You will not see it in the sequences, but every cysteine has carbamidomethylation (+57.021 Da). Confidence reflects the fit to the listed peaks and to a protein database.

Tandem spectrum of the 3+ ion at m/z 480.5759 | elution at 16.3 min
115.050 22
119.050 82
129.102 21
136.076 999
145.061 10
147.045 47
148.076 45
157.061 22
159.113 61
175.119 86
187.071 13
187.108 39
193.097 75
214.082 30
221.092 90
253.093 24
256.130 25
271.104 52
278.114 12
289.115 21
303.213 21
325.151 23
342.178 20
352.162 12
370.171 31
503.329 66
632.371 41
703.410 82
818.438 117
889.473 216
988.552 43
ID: YGGSSVADAESIKR
Confidence: 99%
Modifications: none; Calculated monoisotopic mass: 1438.7052 Da; Precursor error: +0.5 ppm; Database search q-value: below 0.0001; Stretches of unproven order: Y1-G2, S4-V6, S11-I12
Fragment matches: 115.050 -> GG internal; 136.076 -> imm. Y; 145.061 -> GS internal; 159.113 -> SV-CO internal; 175.119 -> y1; 187.071 -> AD internal; 187.108 -> SV internal; 193.097 -> a2; 221.092 -> b2; 278.114 -> b3; 289.115 -> GGSS internal; 303.213 -> y2; 503.329 -> y4; 632.371 -> y5; 703.410 -> y6; 818.438 -> y7; 889.473 -> y8

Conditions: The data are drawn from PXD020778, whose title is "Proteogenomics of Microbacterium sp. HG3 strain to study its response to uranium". Species of origin: Microbacterium sp. Experimental condition: strain: HG3. Protease used: trypsin. The measurements were made on Q Exactive HF.